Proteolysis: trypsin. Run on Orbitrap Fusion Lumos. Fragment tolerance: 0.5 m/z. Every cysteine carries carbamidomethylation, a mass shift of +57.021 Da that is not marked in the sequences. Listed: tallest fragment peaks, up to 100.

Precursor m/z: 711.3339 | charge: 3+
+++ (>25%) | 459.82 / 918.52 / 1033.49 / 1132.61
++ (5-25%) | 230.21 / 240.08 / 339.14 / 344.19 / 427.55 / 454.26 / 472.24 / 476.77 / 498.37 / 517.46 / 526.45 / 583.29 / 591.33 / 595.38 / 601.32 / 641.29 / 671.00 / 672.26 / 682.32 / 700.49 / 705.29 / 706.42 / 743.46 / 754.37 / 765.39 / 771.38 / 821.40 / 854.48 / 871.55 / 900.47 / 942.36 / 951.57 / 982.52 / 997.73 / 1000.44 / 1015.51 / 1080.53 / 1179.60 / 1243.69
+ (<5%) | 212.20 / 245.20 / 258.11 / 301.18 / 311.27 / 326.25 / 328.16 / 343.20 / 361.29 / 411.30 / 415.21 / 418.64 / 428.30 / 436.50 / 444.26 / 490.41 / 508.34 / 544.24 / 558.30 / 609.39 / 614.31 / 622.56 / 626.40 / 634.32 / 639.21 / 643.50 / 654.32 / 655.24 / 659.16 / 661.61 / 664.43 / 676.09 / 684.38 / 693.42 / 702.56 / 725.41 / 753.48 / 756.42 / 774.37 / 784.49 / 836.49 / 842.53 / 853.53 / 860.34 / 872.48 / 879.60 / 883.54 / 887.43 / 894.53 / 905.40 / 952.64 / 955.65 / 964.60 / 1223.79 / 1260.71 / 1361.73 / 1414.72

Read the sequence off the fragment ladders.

The precursor sits at m/z 711.3339 with charge 3+, so the neutral mass is 2130.980 Da.

Start at 19.018 (water plus a proton) and follow the y series from the C-terminus:
y(n) 361.29: +342.27 = a gap that could be R + W
y(n) 490.41: +129.12 = E
y(n) 591.33: +100.92 = T
y(n) 706.42: +115.09 = D
y(n) 821.40: +114.98 = D
y(n) 918.52: +97.12 = P
y(n) 1033.49: +114.97 = D
y(n) 1132.61: +99.12 = V
y(n) 1260.71: +128.10 = K/Q
y(n) 1361.73: +101.02 = T
Delta (MH+ - last y): 770.26 = a gap, left open

b ladder from the N-terminus, baseline proton = 1.007:
b2 258.11: +257.10 = a gap that could be A + W, or C(+57.02) + P, or E + K/Q, or R + T
b4 472.24: +214.13 = a gap that could be D + V, or L/I + T
b5 601.32: +129.08 = E
b6 700.49: +99.17 = V
b7 771.38: +70.89 = A
b9 1000.44: +229.06 = a gap that could be D + N, or K/Q + T

The steps fix [257.10][214.13]EVAT(K/Q)VDPDDTE[342.27], where a mass stands for residues that they leave open.

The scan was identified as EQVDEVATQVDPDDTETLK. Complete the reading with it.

257.10: EQ, 257.101 by calculation
214.13: VD, 214.095 by calculation
342.27: TLK, 342.227 by calculation
Whole peptide: calculated 2130.980 Da, measured 2130.980.

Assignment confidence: near certain
Peak labels: 361.29 = y3 | 490.41 = y4 | 591.33 = y5 | 706.42 = y6 | 821.40 = y7 | 918.52 = y8 | 459.82 = y8 2+ | 1033.49 = y9 | 517.46 = y9 2+ | 1132.61 = y10 | 1260.71 = y11 | 1361.73 = y12 | 258.11 = b2 | 472.24 = b4 | 601.32 = b5 | 700.49 = b6 | 771.38 = b7 | 1000.44 = b9 | 344.19 = y3-NH3 | 900.47 = y8-H2O | 1243.69 = y11-NH3 | 240.08 = b2-H2O | 454.26 = b4-H2O | 583.29 = b5-H2O | 682.32 = b6-H2O | 754.37 = b7-NH3 | 854.48 = b8-H2O | 982.52 = b9-H2O | 230.21 = a2